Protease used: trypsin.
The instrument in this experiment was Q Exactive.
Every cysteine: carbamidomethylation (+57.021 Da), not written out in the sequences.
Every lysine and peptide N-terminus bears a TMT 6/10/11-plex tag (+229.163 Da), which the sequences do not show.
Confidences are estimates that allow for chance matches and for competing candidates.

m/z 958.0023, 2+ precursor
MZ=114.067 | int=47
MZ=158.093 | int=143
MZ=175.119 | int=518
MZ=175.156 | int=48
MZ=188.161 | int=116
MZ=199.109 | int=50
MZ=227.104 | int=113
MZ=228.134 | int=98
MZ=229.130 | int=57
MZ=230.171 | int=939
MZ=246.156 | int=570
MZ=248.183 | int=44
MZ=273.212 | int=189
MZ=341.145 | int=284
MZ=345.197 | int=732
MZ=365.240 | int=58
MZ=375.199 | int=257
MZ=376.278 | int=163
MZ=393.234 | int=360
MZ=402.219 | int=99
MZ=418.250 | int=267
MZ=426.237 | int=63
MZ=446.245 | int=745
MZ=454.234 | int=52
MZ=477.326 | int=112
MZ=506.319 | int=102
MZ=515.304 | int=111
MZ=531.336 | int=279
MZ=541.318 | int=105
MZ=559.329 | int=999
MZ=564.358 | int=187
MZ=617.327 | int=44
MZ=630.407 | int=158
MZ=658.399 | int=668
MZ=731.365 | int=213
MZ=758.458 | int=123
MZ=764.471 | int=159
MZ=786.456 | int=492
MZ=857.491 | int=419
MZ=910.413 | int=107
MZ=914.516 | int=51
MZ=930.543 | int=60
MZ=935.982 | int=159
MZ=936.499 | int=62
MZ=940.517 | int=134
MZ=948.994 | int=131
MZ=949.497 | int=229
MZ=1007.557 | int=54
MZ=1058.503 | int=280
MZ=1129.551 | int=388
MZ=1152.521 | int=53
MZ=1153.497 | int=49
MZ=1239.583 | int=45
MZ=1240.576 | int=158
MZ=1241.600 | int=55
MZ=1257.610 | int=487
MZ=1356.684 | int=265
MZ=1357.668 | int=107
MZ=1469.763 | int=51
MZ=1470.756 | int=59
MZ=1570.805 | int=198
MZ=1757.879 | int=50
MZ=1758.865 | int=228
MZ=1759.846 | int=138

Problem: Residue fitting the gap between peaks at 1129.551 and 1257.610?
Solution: The peaks are 128.059 apart, matching glutamine (Q) with residue mass 128.059.

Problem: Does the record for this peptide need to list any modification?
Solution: None to report.

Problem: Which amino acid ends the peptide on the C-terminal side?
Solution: R (arginine).

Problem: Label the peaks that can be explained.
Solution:
158.093,y1-NH3+
175.119,y1+
199.109,int TP
227.104,int PE
228.134,int VQ
229.130,y2-NH3+
230.171,cleaved tag
246.156,y2+
341.145,int PEN
345.197,b1+
375.199,y3+
418.250,a2+
446.245,b2+
531.336,a3+
541.318,b3-H2O+
559.329,b3+
617.327,y5+
630.407,a4+
658.399,b4+
731.365,y6+
758.458,a5+
786.456,b5+
857.491,b6+
948.994,p-H2O++
949.497,p-NH3++
1058.503,y9+
1129.551,y10+
1240.576,y11-NH3+
1257.610,y11+
1356.684,y12+
1469.763,y13+
1470.756,y13+ iso1
1570.805,y14+

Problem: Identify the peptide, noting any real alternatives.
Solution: DTLVQATPENIEEAR
Probability correct: 99%
Competing matches: none close